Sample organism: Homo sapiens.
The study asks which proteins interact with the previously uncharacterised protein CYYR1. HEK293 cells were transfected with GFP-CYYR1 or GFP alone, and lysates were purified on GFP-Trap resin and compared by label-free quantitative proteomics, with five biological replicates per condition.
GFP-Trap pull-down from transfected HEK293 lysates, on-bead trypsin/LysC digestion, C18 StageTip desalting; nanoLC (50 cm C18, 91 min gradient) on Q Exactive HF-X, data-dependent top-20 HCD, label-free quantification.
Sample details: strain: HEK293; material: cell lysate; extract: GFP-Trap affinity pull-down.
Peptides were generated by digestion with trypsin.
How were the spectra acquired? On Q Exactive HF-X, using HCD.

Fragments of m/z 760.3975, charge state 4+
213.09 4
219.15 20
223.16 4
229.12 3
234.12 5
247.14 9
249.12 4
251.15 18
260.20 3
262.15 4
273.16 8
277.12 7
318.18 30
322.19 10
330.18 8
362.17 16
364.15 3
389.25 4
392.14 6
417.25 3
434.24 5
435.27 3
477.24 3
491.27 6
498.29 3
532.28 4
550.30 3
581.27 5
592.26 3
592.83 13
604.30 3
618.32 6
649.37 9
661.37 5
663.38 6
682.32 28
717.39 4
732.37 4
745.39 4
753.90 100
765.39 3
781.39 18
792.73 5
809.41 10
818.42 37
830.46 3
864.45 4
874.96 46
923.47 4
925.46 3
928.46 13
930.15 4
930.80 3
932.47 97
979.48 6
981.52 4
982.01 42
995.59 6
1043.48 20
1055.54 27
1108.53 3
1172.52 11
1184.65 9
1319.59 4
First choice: LHAIIDPNHEIEFPDIPEKDLQDVLK (prob. 0.90)
Modifications: none
Error: -5.0 ppm
Cleavages seen: 9 of 25
Taxon: Homo sapiens
Observed mass: 3037.561 Da
Stretches of unproven order: L1-H2, I5-D6, P7-F13, P14-D15, P17-K19, D20-V24, L25-K26
Matched peaks:
260.20: y2
830.46: y7
1184.65: y10
592.83: y10^2+
649.37: y11^2+
930.15: y24^3+
251.15: b2
322.19: b3
435.27: b4
663.38: b6
765.39: b13^2+
223.16: a2
Probably co-isolated: LSFEDFVTM[Oxidation]TASR, 2+, precursor 760.36. Ions: y2 262.15, y4 434.24, b4 477.24, y5 581.27, b5 592.26, y6 682.32, y7 781.39, y8 928.46, y9 1043.48, y10 1172.52, y11 1319.59